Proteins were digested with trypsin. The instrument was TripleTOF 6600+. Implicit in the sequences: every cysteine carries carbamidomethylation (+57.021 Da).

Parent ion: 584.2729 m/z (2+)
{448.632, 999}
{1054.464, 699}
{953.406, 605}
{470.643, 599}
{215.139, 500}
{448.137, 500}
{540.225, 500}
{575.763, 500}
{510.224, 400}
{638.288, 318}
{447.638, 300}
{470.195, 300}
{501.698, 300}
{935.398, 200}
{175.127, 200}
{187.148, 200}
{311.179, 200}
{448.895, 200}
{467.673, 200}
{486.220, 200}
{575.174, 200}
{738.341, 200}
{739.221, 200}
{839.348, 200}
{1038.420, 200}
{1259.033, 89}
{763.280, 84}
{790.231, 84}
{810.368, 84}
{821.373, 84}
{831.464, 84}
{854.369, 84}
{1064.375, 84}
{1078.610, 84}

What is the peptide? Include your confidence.
1. ITNSNQGYDR	99%

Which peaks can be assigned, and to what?
y4 at 510.22; y5 at 638.29; y7 at 839.35; y8 at 953.41; y9 at 1054.46; b2 at 215.14; y8-H2O at 935.40; parent-NH3^2 at 575.76

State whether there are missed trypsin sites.
The peptide contains none.

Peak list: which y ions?
y4, y5, y7, y8 and y9.

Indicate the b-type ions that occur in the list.
b2.

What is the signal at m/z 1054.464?
That's y9 at m/z 1054.464, in other words the last 9 residues (TNSNQGYDR), charge 1+.